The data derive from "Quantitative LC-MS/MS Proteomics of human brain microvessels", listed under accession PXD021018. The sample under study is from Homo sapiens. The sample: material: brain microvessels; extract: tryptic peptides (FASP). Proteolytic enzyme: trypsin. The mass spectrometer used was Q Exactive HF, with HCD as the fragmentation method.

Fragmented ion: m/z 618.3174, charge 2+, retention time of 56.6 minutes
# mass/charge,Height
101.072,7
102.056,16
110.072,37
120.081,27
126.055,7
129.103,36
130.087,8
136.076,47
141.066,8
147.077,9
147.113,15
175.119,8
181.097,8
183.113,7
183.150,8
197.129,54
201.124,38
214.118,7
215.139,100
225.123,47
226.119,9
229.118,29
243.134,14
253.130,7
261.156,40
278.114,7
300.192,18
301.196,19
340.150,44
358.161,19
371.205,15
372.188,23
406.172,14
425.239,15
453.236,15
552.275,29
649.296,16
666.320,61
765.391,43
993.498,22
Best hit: ELDLVNYQNK - almost certain, 99%
Mods: none
Chemical formula: C54H86N14O19
Mass error: +0.7 ppm
Intensity explained: 75%
Bonds covered: 7 of 9
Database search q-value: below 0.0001
Protein match: Cytoplasmic dynein 1 heavy chain 1 (DYNC1H1, Q14204)
Position in protein: 1474-1483
Species: Homo sapiens
Termini: one end was not made by the enzyme
Order not fixed by the main ion series: E1-L2, Y7-Q8
Explained peaks:
147.113  y1 +K
261.156  y2 +N
552.275  y4 +YQ
666.320  y5 +N
765.391  y6 +V
993.498  y8 +DL
243.134  b2 +EL
358.161  b3 +D
129.103  y1-H2O
130.087  y1-NH3
371.205  y3-H2O
372.188  y3-NH3
649.296  y5-NH3
225.123  b2-H2O
340.150  b3-H2O
453.236  b4-H2O
102.056  a1
215.139  a2
201.124  internal LD-CO
214.118  internal VN
229.118  internal LD
278.114  internal NY
406.172  internal NYQ
101.072  immonium Q
136.076  immonium Y